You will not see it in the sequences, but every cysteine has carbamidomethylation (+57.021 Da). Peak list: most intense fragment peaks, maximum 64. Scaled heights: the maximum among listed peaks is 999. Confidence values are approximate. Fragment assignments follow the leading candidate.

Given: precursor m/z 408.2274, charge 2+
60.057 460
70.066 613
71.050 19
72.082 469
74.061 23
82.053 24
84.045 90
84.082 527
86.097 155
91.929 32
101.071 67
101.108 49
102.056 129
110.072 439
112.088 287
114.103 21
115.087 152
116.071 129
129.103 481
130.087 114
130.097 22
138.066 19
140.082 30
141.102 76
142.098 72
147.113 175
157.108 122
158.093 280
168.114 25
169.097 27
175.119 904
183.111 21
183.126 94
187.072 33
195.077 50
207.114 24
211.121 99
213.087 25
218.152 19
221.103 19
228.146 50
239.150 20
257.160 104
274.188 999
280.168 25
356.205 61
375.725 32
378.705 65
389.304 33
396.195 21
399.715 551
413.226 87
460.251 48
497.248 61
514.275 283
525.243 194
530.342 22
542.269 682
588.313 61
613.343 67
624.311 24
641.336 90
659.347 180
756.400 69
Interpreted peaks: {"175.119": "y1", "274.188": "y2", "460.251": "y4", "588.313": "y5", "659.347": "y6", "228.146": "b2", "356.205": "b3", "413.226": "b4", "207.114": "b4++", "542.269": "b5", "641.336": "b6", "157.108": "y1-H2O", "158.093": "y1-NH3", "257.160": "y2-NH3", "211.121": "b2-NH3", "396.195": "b4-NH3", "525.243": "b5-NH3", "624.311": "b6-NH3", "514.275": "a5", "613.343": "a6", "399.715": "precursor-NH3++", "187.072": "int(GE)", "72.082": "imm(V)", "84.045": "imm(E-H2O)", "101.071": "imm(Q)", "102.056": "imm(E)", "112.088": "imm(R-NH3)"}
Best candidate: RAQGEVR
Certainty: 99%
Mods: none
Chemical formula: C32H58N14O11
Matched intensity: 59%
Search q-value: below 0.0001
Observed mass: 814.440 Da
Stretches of unproven order: none

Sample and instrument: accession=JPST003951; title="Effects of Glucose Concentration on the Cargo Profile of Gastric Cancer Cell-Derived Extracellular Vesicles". The sample material stems from Mus musculus. The digest was prepared with trypsin. Source instrument: Q Exactive.